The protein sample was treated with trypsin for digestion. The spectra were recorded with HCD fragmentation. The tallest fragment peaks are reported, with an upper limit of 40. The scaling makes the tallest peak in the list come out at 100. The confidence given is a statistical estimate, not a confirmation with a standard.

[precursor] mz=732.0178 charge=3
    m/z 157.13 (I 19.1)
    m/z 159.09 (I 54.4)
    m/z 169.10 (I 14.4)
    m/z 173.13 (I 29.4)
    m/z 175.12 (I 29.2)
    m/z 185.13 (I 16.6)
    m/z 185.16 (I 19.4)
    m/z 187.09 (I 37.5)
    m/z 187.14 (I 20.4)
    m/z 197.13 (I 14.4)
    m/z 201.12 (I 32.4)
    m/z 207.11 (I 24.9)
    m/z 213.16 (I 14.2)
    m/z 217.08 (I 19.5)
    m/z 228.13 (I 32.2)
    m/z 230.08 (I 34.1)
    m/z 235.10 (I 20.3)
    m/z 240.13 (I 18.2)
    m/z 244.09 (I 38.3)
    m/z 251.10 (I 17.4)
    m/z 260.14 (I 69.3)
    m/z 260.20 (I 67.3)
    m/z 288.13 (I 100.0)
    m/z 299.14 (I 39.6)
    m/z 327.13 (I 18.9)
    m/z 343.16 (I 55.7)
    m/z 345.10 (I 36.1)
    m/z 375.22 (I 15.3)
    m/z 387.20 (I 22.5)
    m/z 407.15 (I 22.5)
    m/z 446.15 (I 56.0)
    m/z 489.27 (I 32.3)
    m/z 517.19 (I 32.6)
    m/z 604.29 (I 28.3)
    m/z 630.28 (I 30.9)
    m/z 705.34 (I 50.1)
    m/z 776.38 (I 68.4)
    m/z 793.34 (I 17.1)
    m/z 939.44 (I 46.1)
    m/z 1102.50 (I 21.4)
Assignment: TWVQDYVSLYYATDNDIK
Certainty: firm, 99%
Modified residues: none | Molecular formula: C101H144N22O33 | Precursor error: +2.3 ppm | Explained intensity: 78% | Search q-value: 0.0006 | Observed mass: 2193.032 Da | Residues whose order the peaks leave open: T1-W2, Q4-D5, V7-L9, I17-K18
Labelled peaks:
    m/z 157.13 (I 19.1) [n/a]
    m/z 159.09 (I 54.4) [imm W]
    m/z 169.10 (I 14.4) [n/a]
    m/z 173.13 (I 29.4) [internal-SL-28]
    m/z 175.12 (I 29.2) [n/a]
    m/z 185.13 (I 16.6) [n/a]
    m/z 185.16 (I 19.4) [n/a]
    m/z 187.09 (I 37.5) [n/a]
    m/z 187.14 (I 20.4) [n/a]
    m/z 197.13 (I 14.4) [n/a]
    m/z 201.12 (I 32.4) [internal-SL]
    m/z 207.11 (I 24.9) [n/a]
    m/z 213.16 (I 14.2) [n/a]
    m/z 217.08 (I 19.5) [internal-TD]
    m/z 228.13 (I 32.2) [internal-VQ]
    m/z 230.08 (I 34.1) [internal-DN]
    m/z 235.10 (I 20.3) [n/a]
    m/z 240.13 (I 18.2) [n/a]
    m/z 244.09 (I 38.3) [internal-QD]
    m/z 251.10 (I 17.4) [n/a]
    m/z 260.14 (I 69.3) [a2]
    m/z 260.20 (I 67.3) [y2]
    m/z 288.13 (I 100.0) [b2]
    m/z 299.14 (I 39.6) [internal-YY-28]
    m/z 327.13 (I 18.9) [internal-YY]
    m/z 343.16 (I 55.7) [internal-VQD]
    m/z 345.10 (I 36.1) [internal-DND]
    m/z 375.22 (I 15.3) [y3]
    m/z 387.20 (I 22.5) [b3]
    m/z 407.15 (I 22.5) [internal-QDY]
    m/z 446.15 (I 56.0) [internal-TDND]
    m/z 489.27 (I 32.3) [y4]
    m/z 517.19 (I 32.6) [n/a]
    m/z 604.29 (I 28.3) [y5]
    m/z 630.28 (I 30.9) [b5]
    m/z 705.34 (I 50.1) [y6]
    m/z 776.38 (I 68.4) [y7]
    m/z 793.34 (I 17.1) [b6]
    m/z 939.44 (I 46.1) [y8]
    m/z 1102.50 (I 21.4) [y9]